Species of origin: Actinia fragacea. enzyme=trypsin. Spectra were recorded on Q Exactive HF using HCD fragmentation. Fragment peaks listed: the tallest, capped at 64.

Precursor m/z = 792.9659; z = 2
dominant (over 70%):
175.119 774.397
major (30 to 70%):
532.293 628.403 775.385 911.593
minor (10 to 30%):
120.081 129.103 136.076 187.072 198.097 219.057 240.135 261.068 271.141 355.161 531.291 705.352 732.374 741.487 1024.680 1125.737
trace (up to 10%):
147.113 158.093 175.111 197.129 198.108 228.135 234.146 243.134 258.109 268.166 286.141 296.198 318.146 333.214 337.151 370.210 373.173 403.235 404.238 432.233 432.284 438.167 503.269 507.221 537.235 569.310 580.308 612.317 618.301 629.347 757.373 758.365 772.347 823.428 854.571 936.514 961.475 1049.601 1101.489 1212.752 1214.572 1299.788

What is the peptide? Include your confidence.
* EGVSSTLGLLPVVVSK	near certain

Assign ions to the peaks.
- 911.593: y9
- 628.403: y6
- 129.103: y1-H2O
- 187.072: b2
- 741.487: y7
- 1024.680: y10
- 355.161: b4-H2O
- 1125.737: y11
- 234.146: y2
- 296.198: int(PVV)
- 286.141: b3
- 854.571: y8
- 333.214: y3
- 147.113: y1
- 432.284: y4
- 1299.788: y13
- 1212.752: y12
- 373.173: b4